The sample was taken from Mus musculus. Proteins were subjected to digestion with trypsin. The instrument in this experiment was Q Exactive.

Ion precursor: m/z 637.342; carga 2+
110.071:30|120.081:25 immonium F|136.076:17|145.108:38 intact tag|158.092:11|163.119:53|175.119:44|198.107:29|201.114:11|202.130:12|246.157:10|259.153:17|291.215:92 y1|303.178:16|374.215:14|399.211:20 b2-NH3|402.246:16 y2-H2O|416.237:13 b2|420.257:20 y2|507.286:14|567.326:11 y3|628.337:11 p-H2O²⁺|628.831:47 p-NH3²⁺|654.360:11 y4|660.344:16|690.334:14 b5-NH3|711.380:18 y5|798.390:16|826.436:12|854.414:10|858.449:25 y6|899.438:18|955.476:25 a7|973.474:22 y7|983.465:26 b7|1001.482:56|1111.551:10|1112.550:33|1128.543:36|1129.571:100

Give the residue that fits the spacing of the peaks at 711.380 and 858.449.
The gap amounts to 147.069; the matching residue is phenylalanine (F) at residue mass 147.068.

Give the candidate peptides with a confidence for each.
(+144.10)-RDFGSFEK(+144.10), probability 99%

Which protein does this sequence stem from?
Superoxide dismutase [Mn], mitochondrial (Sod2, P09671), residues 123 to 130.